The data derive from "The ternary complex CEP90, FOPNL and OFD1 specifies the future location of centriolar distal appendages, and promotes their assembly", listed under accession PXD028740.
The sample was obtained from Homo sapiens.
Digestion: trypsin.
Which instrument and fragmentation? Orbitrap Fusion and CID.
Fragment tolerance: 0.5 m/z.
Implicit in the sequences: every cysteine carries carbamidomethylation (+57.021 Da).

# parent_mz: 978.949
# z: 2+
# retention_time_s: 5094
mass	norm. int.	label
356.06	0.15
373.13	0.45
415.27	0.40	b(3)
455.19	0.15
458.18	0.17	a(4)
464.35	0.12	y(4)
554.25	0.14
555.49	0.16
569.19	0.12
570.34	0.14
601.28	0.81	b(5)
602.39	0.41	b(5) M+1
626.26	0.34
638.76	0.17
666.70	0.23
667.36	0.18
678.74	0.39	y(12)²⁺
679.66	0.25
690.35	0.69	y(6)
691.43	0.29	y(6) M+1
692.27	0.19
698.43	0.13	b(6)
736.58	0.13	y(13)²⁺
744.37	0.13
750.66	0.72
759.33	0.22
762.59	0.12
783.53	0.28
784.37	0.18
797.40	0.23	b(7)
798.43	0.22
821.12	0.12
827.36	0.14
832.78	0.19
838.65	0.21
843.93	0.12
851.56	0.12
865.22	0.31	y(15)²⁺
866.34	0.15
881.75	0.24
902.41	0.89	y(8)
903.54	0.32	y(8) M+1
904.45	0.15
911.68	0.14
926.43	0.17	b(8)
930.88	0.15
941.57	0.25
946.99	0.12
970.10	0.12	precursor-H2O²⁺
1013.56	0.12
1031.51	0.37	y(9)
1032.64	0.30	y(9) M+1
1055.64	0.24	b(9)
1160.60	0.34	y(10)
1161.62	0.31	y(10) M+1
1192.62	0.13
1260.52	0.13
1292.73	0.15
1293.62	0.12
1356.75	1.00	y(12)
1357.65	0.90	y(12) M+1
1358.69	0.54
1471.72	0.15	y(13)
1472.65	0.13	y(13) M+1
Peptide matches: {"VEWADPVEEPDPEVM(ox)AK": "almost certain"}
Modified residues: oxidation on M15 | Theoretical neutral mass: 1955.8823 Da | Bond coverage: 10 of 16 | Source protein: Heterogeneous nuclear ribonucleoprotein R (HNRNPR, O43390) | Protein positions: 323-339 | Protein's organism: Homo sapiens | Observed mass: 1955.883 Da | Termini: one end was not made by the enzyme | Residues whose order the peaks leave open: V1-E2, P10-D11, P12-E13, V14-K17